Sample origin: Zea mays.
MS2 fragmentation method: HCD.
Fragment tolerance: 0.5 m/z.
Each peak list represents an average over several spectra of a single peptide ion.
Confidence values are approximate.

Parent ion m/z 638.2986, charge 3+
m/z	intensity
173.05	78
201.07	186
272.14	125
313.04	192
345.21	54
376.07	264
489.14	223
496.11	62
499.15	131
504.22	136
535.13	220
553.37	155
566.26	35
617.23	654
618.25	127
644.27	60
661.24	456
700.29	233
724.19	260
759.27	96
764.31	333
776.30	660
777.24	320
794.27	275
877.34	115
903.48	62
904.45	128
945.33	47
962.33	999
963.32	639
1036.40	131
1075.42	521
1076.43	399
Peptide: KMDEIM(+15.99)INQASTC(+57.02)DLK
Confidence: 90%
Chemical formula: C77H133N21O29S3
Share of listed intensity explained: 35%
Bonds covered: 7 of 15
Peak labels: {"535.13": "y4", "794.27": "y7", "1036.40": "y9", "504.22": "b4", "617.23": "b5", "764.31": "b6", "877.34": "b7", "496.11": "b8^2", "776.30": "y7-H2O", "566.26": "y10-H2O^2", "777.24": "y7-H2O M+1"}